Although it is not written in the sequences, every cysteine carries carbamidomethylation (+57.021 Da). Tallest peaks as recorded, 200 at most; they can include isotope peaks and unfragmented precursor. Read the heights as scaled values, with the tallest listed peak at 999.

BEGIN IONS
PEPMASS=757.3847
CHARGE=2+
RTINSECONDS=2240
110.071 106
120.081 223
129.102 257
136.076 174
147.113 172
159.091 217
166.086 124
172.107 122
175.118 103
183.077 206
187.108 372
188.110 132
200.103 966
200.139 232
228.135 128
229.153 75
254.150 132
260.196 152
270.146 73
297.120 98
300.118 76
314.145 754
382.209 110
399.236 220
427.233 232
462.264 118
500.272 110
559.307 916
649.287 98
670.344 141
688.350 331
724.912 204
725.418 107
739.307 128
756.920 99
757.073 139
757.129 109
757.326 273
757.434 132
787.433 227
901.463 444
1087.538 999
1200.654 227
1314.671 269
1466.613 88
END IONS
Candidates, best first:
#1 AQNIWNVEPSDLK (very high)
Theoretical neutral mass: 1512.7573 Da
Explained intensity: 65%
Protein match: Glycogen phosphorylase, liver form (PYGL, P06737)
Location: 822-834
Species: Homo sapiens
Precursor neutral mass: 1512.755 Da
Peak labels: y1-H2O 129.102, y1 147.113, imm W 159.091, a2 172.107, b2-NH3 183.077, b2 200.103, internal NI-CO 200.139, internal NI 228.135, y2 260.196, b3-NH3 297.120, internal PSD 300.118, b3 314.145, a4 399.236, b4 427.233, y5 559.307, y6-H2O 670.344, y6 688.350, y8 901.463, y9 1087.538, y11 1314.671

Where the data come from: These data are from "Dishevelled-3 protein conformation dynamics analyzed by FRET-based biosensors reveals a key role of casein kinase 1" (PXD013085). Material from Homo sapiens was analysed. Sample details: strain: HEK293; material: immunoprecipitated FLAG-DVL3 gel band from cells; genotype: FLAG-DVL3 overexpression; extract: in-gel trypsin/chymotrypsin digest, unenriched; method: nanoLC-MS/MS DDA HCD, 65 min gradient. The proteins had been digested by trypsin. Note that fragmentation was by HCD.